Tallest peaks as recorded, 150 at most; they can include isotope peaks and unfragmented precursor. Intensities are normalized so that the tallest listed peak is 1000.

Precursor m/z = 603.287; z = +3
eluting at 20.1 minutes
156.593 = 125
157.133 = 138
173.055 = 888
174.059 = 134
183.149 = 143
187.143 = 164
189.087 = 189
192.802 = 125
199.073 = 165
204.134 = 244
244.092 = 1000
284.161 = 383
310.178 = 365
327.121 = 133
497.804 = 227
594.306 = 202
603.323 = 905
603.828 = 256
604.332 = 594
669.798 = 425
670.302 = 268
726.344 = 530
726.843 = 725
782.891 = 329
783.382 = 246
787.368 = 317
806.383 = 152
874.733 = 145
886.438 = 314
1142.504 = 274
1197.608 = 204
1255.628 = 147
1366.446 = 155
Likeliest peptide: DGAIINNRPSSDEEYK, 90%
PTMs: none
Formula: C75H118N22O30
Share of listed intensity explained: 44%
Bond coverage: 5 of 15
Neutral mass: 1806.839 Da
Order not fixed by the main ion series: D1-G2, N6-E14, Y15-K16
Fragment matches: 310.178 y2+, 669.798 y11++, 726.344 y12++, 782.891 y13++, 173.055 b2+, 244.092 b3+, 174.059 b2+ isotope, 670.302 y11++ isotope, 726.843 y12++ isotope

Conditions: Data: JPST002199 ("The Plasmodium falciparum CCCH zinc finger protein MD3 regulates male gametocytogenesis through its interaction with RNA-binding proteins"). Sample conditions: organism: Plasmodium falciparum. Digestion was done with trypsin. The peptide ions were fragmented by HCD.